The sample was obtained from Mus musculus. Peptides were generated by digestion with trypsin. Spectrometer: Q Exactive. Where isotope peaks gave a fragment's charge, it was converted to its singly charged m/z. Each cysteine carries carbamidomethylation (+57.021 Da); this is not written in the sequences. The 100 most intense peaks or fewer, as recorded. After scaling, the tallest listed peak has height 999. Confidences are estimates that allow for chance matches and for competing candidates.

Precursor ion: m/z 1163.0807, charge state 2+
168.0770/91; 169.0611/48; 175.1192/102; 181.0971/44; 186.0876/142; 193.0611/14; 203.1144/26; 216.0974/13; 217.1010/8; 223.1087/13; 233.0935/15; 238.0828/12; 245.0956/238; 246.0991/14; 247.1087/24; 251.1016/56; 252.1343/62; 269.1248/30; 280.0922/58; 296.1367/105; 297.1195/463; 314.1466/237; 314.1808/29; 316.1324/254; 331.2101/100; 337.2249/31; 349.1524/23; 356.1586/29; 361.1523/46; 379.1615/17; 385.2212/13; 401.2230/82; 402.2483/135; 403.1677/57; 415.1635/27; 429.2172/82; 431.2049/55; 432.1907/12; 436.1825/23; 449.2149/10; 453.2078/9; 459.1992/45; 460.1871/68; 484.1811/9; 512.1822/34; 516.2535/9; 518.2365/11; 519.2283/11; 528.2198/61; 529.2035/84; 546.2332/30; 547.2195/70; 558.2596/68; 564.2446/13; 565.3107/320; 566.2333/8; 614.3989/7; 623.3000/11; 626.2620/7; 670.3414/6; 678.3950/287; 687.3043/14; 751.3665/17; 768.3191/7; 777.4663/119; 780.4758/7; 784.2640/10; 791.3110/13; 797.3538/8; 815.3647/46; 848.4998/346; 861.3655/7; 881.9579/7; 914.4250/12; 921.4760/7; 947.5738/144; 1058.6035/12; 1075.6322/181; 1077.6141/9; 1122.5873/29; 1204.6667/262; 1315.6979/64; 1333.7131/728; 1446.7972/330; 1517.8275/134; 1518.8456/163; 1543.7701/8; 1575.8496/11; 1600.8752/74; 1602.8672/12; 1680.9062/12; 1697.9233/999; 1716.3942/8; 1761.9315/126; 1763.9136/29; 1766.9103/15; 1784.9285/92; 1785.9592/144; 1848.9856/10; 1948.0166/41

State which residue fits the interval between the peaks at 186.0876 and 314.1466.
Gap 128.0590: glutamine (Q), residue mass 128.0586.

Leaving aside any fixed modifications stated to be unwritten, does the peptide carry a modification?
Yes. On the peptide: oxidation on M7.

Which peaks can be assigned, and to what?
168.08 is b2-H2O, 169.06 is b2-NH3, 175.12 is y1, 186.09 is b2, 217.10 is int. PM[+15.9949]-CO, 223.11 is int. YS-CO, 233.09 is int. YS-H2O, 245.10 is int. PM[+15.9949], 246.10 is int. PM[+15.9949] M+1, 251.10 is int. YS, 296.14 is b3-H2O, 297.12 is b3-NH3, 314.15 is b3, 314.18 is y3-NH3, 316.13 is int. PM[+15.9949]A, 331.21 is y3, 349.15 is int. GQY, 361.15 is int. QYS-H2O, 379.16 is int. QYS, 385.22 is y4-NH3, 402.25 is y4, 403.17 is int. SPM[+15.9949]A, 429.22 is int. PM[+15.9949]AI, 436.18 is int. GQYS, 459.20 is b4-H2O, 460.19 is b4-NH3, 546.23 is b5-H2O, 547.22 is b5-NH3, 558.26 is int. PM[+15.9949]AIE, 564.24 is b5, 565.31 is y5, 678.40 is y6, 687.30 is int. PM[+15.9949]AIEE, 777.47 is y7, 791.31 is b7-NH3, 815.36 is b8-CH4SO, 848.50 is y8, 861.37 is b8-H2O, 947.57 is y9, 1058.60 is y10-NH3, 1075.63 is y10, 1204.67 is y11, 1315.70 is y12-H2O, 1333.71 is y12, 1446.80 is y13, 1517.83 is y14, 1600.88 is y15-CH4SO, 1697.92 is y16-CH4SO, 1761.93 is y16, 1948.02 is y18-CH4SO

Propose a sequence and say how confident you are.
QGQYSPM[+15.9949]AIEEQVAVIYAGVR
How sure: very strong, 99%

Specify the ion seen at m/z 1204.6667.
The ion y11 accounts for m/z 1204.6667: the last 11 residues (EQVAVIYAGVR), charge 1+.